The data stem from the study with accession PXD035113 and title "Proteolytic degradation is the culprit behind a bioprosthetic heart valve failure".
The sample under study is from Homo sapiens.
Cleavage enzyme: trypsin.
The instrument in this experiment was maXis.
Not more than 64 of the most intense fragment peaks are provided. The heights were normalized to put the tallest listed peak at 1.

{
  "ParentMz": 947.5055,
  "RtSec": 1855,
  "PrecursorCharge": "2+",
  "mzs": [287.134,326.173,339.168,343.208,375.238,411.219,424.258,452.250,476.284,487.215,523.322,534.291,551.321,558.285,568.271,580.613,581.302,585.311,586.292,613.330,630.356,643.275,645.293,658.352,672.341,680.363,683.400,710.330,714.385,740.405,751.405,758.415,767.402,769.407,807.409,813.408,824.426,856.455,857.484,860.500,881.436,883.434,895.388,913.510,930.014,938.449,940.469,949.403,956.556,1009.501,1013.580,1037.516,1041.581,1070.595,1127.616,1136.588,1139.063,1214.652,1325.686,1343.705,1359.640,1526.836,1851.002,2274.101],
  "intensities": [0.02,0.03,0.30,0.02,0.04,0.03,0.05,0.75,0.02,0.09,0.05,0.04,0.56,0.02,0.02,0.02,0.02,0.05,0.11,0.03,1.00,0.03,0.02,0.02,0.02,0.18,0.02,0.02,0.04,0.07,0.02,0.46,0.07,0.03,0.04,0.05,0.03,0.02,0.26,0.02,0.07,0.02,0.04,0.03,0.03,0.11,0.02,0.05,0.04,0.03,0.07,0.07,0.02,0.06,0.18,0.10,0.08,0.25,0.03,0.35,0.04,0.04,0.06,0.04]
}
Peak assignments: nothing assigned
Best match: no peptide assigned
Measured neutral mass: 1892.996 Da